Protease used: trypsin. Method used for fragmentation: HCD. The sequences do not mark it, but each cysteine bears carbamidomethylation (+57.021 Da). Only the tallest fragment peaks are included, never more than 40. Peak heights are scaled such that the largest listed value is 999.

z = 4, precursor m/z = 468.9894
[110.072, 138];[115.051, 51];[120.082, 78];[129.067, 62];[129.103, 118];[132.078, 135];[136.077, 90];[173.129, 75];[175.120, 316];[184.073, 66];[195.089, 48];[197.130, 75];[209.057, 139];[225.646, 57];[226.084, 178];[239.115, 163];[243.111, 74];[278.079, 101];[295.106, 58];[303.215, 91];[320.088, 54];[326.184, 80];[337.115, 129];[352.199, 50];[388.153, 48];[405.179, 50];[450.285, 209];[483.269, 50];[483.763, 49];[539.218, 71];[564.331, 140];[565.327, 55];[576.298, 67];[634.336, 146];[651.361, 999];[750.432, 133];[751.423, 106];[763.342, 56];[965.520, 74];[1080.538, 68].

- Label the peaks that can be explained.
  651.361 y5+ | 175.120 y1+ | 450.285 y3+ | 226.084 b2-NH3+ | 239.115 internal-TH | 634.336 y5-NH3+ | 564.331 y4+ | 110.072 H immonium | 750.432 y6+ | 303.215 y2+ | 326.184 y5++ | 120.082 F immonium | 965.520 y8+ | 243.111 b2+ | 1080.538 y9+ | 576.298 y10++ | 225.646 y3++ | 352.199 internal-ITH | 483.269 y8++

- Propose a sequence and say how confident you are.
  NQQITHAN[Deamidated]NTVSNFKR, 0.90; NQQITHANN[Deamidated]TVSNFKR, 0.05

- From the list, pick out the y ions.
  y1, y2, y3, y4, y5, y6, y8, y9 and y10.